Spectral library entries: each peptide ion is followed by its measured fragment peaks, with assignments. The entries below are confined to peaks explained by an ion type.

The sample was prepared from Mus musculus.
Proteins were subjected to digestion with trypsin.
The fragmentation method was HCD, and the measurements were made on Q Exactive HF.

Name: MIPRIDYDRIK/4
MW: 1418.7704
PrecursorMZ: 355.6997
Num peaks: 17
104.053 58 imm M
129.102 53 y1-H2O
130.086 40 y1-NH3
136.076 63 imm Y
147.113 40 y1
208.652 13 y3(2+)
217.137 100 a2
254.161 28 internal PR
347.697 31 y5(2+)
392.556 77 y9(3+)
416.297 13 y3
482.272 56 internal PRID
531.326 27 y4
539.802 13 y8(2+)
579.820 16 y9-NH3(2+)
588.329 63 y9(2+)
694.391 17 y5
Conf.: 99%

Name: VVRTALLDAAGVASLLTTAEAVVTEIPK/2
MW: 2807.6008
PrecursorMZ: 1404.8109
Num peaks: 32
129.102 10 y1-H2O
147.113 10 y1
226.155 14 y2-H2O
244.165 100 y2
357.249 21 y3
486.294 9 y4
587.340 19 y5
686.406 14 y6
710.417 6 b15-H2O(2+)
753.494 10 b7
826.489 6 b17(2+)
856.504 6 y8
868.009 7 b18-H2O(2+)
868.521 62 b8
903.528 7 b19-H2O(2+)
939.556 8 b9
968.550 7 b20-NH3(2+)
977.055 16 b20(2+)
1003.568 11 b21-H2O(2+)
1010.597 12 b10
1012.573 25 b21(2+)
1053.099 6 b22-H2O(2+)
1062.110 13 b22(2+)
1067.619 6 b11
1166.689 20 b12
1237.723 11 b13
1396.306 16 prec-NH3(2+)
1437.844 11 b15
1550.927 14 b16
1651.979 6 b17
1941.099 10 y20
2565.421 5 b26
Conf.: 99%

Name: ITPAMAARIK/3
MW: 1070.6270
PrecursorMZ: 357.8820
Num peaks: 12
104.053 33 imm M
129.103 54 y1-H2O
130.086 56 y1-NH3
147.113 65 y1
187.144 100 a2
215.139 49 b2
286.506 21 y8(3+)
429.254 34 y8(2+)
487.333 15 y4
558.372 55 y5
689.412 77 y6
760.449 80 y7
Conf.: 99%